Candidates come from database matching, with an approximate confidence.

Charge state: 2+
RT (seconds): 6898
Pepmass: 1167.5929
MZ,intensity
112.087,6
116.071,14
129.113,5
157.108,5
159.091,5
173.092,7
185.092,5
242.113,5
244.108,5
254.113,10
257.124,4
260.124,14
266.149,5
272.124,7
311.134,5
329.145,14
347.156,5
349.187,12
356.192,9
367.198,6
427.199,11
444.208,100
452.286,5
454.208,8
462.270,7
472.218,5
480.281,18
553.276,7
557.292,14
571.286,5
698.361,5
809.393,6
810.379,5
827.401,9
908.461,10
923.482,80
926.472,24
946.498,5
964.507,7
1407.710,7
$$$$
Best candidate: EVGWVQQVPNATTPPATLPSSGP at M+1 (prob. 90%)
Share of listed intensity explained: 85%
Organism: Homo sapiens
Annotation:
116.071,y1+ +P
173.092,y2+ +G
260.124,y3+ +S
347.156,y4+ +S
444.208,y5+ +P
557.292,y6+ +L
923.482,y10+
1407.710,y15+
472.218,b4+
571.286,b5+ +V
827.401,b7+ +QQ
926.472,b8+ +V
242.113,y3-H2O+
329.145,y4-H2O+
454.208,b4-H2O+
553.276,b5-H2O+
809.393,b7-H2O+
810.379,b7-NH3+
908.461,b8-H2O+
185.092,internal PS
244.108,internal GW
254.113,internal PSS-H2O
257.124,internal QQ
266.149,internal PPA
272.124,internal PSS
356.192,internal VQQ
367.198,internal TPPA
480.281,internal PPATL
159.091,immonium W

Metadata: Origin (species): Homo sapiens. Conditions of this sample: strain: SH-SY5Y; material: cells; genotype: tetracycline-inducible TrkA expression, induced; treatment: NGF, unstimulated control (SILAC mix); method: Q Exactive, triple SILAC labelling; extract: whole proteome, fractionated; silac time points: 0, 24, 48 h; fraction: F10. Fragment ions were generated by HCD.